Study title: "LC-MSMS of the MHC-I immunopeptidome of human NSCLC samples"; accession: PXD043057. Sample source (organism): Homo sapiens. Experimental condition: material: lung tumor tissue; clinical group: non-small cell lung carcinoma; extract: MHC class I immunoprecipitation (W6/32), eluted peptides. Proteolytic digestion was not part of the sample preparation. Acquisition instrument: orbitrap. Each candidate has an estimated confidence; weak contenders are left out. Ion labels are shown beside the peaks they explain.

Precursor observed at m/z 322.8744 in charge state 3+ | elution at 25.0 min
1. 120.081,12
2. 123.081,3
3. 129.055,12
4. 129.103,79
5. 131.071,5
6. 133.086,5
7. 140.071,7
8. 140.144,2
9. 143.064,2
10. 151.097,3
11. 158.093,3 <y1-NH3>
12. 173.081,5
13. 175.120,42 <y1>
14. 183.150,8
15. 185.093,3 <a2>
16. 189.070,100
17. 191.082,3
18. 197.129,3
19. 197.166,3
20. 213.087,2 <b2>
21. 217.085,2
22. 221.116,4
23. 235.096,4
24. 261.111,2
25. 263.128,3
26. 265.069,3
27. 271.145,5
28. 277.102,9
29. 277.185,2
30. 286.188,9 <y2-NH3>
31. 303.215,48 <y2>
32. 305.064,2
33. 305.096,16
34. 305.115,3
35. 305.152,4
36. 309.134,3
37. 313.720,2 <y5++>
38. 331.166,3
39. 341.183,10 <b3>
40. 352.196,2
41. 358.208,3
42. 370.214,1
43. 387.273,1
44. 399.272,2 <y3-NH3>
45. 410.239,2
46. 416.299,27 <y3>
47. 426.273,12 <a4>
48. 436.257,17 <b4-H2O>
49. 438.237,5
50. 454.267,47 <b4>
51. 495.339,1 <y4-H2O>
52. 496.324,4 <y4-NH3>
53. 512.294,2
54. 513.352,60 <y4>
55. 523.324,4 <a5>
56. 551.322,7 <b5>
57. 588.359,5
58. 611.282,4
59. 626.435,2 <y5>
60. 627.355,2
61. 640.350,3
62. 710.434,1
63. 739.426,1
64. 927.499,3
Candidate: [-17.0265]-QTKIPIKR (very high, 99%)
Mods: cyclisation to pyroglutamate on the N-terminus
Formula: C44H79N13O11
Monoisotopic mass: 965.6022 Da
Bond coverage: 6 of 7
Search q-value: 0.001
Precursor neutral mass: 965.601 Da
Order not fixed by the main ion series: Q1-T2